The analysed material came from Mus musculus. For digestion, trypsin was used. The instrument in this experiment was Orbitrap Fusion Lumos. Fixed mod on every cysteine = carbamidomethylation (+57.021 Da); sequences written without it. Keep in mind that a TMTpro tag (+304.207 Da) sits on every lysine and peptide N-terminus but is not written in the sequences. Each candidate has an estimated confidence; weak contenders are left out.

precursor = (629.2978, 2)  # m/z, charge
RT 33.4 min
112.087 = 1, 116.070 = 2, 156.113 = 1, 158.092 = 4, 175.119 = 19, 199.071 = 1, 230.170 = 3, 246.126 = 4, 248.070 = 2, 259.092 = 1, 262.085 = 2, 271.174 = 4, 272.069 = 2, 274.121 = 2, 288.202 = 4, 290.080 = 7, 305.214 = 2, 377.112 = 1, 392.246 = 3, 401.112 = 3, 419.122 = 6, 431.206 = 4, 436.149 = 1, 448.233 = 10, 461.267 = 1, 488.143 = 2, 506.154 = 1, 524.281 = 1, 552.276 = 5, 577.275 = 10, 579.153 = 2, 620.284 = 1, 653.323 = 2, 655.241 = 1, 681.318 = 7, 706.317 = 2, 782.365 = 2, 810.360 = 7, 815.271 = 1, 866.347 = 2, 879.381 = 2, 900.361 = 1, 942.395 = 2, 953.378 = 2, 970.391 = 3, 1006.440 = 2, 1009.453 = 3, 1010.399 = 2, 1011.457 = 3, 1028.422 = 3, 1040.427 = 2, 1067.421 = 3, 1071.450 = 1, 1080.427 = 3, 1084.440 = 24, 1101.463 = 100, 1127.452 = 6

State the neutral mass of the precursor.
1256.581 Da, obtained as 2 × (m/z − 1.00728).

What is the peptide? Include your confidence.
SCEECLR
Est. probability: 0.99
Alternative assignments: nothing close

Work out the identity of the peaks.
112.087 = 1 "imm R-NH3", 116.070 = 2 "?", 156.113 = 1 "?", 158.092 = 4 "y1-NH3", 175.119 = 19 "y1", 199.071 = 1 "?", 230.170 = 3 "?", 246.126 = 4 "?", 248.070 = 2 "?", 259.092 = 1 "?", 262.085 = 2 "?", 271.174 = 4 "y2-NH3", 272.069 = 2 "?", 274.121 = 2 "?", 288.202 = 4 "y2", 290.080 = 7 "?", 305.214 = 2 "whole tag", 377.112 = 1 "?", 392.246 = 3 "b1", 401.112 = 3 "CEE-H2O internal", 419.122 = 6 "CEE internal", 431.206 = 4 "y3-NH3", 436.149 = 1 "?", 448.233 = 10 "y3", 461.267 = 1 "?", 488.143 = 2 "?", 506.154 = 1 "?", 524.281 = 1 "a2", 552.276 = 5 "b2", 577.275 = 10 "y4", 579.153 = 2 "CEEC internal", 620.284 = 1 "?", 653.323 = 2 "a3", 655.241 = 1 "?", 681.318 = 7 "b3", 706.317 = 2 "y5", 782.365 = 2 "a4", 810.360 = 7 "b4", 815.271 = 1 "?", 866.347 = 2 "y6", 879.381 = 2 "?", 900.361 = 1 "?", 942.395 = 2 "a5", 953.378 = 2 "?", 970.391 = 3 "b5", 1006.440 = 2 "?", 1009.453 = 3 "?", 1010.399 = 2 "?", 1011.457 = 3 "?", 1028.422 = 3 "?", 1040.427 = 2 "?", 1067.421 = 3 "?", 1071.450 = 1 "?", 1080.427 = 3 "?", 1084.440 = 24 "?", 1101.463 = 100 "?", 1127.452 = 6 "?"

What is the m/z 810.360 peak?
m/z: 810.360 | Ion: b4 | Description: the first 4 residues (SCEE), charge 1+

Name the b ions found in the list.
b1, b2, b3, b4 and b5.